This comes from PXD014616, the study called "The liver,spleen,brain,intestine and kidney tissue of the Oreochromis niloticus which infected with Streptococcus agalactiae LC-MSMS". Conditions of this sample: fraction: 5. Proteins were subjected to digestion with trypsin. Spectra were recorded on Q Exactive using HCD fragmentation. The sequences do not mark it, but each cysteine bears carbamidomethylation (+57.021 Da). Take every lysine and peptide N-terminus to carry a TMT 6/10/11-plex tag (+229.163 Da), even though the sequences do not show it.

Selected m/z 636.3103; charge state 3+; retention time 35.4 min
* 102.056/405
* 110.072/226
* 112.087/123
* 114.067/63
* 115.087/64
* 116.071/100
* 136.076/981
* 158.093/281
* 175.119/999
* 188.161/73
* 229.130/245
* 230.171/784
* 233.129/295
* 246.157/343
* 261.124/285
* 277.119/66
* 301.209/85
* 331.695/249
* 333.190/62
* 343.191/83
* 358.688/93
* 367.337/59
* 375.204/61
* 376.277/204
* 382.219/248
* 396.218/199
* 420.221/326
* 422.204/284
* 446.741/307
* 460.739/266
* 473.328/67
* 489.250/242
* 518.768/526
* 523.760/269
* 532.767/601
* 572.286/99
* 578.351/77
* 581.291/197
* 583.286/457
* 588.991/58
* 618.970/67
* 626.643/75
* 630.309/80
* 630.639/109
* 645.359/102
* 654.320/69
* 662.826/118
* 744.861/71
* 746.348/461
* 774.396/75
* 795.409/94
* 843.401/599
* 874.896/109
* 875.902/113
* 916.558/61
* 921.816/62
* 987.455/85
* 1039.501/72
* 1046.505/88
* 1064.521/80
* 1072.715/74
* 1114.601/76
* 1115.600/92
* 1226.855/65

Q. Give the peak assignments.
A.
175.119 y1
246.157 y2
333.190 y3
420.221 y4
583.286 y5
746.348 y6
843.401 y7
422.204 y7²⁺
987.455 y9
331.695 b3²⁺
396.218 b4²⁺
460.739 b5²⁺
489.250 b6²⁺
1064.521 b7
532.767 b7²⁺
581.291 b8²⁺
662.826 b9²⁺
158.093 y1-NH3
229.130 y2-NH3
645.359 b3-NH3
774.396 b4-NH3
1046.505 b7-H2O
523.760 b7-H2O²⁺
572.286 b8-H2O²⁺
630.309 precursor-H2O³⁺
630.639 precursor-NH3³⁺
233.129 int. PY-CO
261.124 int. PY
277.119 int. FE
102.056 immonium E
112.087 immonium R-NH3
136.076 immonium Y
230.171 whole tag

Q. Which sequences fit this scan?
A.
#1 RFEEEGSPYYSSAR	near certain, 99%